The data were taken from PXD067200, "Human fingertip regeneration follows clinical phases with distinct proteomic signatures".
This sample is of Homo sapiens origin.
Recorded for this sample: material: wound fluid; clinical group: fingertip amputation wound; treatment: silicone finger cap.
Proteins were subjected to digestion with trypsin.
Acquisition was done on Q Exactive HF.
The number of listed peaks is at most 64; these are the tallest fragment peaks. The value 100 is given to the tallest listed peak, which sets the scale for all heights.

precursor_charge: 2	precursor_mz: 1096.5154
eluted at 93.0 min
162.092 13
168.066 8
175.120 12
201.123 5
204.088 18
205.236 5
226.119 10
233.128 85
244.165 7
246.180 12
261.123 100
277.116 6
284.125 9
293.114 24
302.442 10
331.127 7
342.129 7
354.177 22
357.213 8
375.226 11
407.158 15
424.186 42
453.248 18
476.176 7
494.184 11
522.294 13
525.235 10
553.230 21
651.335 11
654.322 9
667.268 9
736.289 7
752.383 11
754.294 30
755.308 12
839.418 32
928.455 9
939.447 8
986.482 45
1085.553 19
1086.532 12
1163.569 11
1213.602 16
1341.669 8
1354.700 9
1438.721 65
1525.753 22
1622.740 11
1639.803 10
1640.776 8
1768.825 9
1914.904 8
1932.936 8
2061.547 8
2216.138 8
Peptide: [+26.0157]-AYYENSPQQVFSTEFEVK
Match confidence: 0.90
PTMs: an acetaldehyde adduct on the N-terminus
Calculated mass: 2191.0110 Da
Precursor error: +2.4 ppm
Intensity explained: 72%
Backbone bonds with an ion: 15 of 17
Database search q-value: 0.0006
Ions assigned: y2 (246.18) | y3 (375.23) | y4 (522.29) | y5 (651.34) | y6 (752.38) | y7 (839.42) | y8 (986.48) | y9 (1085.55) | y10 (1213.60) | y11 (1341.67) | y12 (1438.72) | y13 (1525.75) | y14 (1639.80) | y15 (1768.83) | b2 (261.12) | b3 (424.19) | b4 (553.23) | b5 (667.27) | y3-H2O (357.21) | b6-H2O (736.29) | a2 (233.13) | a4 (525.24) | int PQ (226.12) | int EF (277.12) | int YE (293.11) | int ENS (331.13) | int PQQ (354.18) | int YEN (407.16) | int PQQV (453.25)